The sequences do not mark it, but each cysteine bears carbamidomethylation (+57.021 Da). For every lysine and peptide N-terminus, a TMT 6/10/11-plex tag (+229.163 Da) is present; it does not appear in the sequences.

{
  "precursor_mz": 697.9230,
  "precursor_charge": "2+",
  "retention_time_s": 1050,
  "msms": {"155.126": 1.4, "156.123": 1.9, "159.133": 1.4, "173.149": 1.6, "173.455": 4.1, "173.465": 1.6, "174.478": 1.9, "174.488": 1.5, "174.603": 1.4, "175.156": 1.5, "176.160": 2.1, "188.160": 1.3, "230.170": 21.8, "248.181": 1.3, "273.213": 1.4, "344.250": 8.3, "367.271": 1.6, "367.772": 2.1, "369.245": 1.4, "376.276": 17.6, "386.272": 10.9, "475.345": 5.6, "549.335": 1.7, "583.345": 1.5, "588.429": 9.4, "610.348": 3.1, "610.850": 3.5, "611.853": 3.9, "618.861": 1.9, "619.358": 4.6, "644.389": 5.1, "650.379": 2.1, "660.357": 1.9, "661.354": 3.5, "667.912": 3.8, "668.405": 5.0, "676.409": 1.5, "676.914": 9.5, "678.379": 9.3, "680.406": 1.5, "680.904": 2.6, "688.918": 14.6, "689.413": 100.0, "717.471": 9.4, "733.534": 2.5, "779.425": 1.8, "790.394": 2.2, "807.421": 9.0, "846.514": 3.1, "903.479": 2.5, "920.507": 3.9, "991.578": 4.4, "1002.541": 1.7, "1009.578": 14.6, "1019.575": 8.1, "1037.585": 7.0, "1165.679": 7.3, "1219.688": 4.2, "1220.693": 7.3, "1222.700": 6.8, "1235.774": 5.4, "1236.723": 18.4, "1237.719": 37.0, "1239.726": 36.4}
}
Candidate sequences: {"RYEEIVK": "high"}
Modifications: only the fixed ones
Formula: C58[13C]8H109N13[15N]2O17
Error: -1.5 ppm
Intensity explained: 54%
Bond coverage: 6 of 6
Residues the ladder does not order: none
Fragment ions:
230.170,intact tag
376.276,y1
386.272,b1
475.345,y2
549.335,b2
588.429,y3
650.379,a3
661.354,b3-NH3
678.379,b3
688.918,prec-H2O++
689.413,prec-NH3++
717.471,y4
779.425,a4
790.394,b4-NH3
807.421,b4
846.514,y5
903.479,b5-NH3
920.507,b5
991.578,a6
1002.541,b6-NH3
1009.578,y6
1019.575,b6

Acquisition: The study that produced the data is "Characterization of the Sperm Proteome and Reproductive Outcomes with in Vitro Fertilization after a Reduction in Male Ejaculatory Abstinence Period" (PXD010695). Species of origin: Homo sapiens. Proteolysis was carried out with trypsin. Precursors were fragmented using HCD; instrument: Orbitrap Fusion.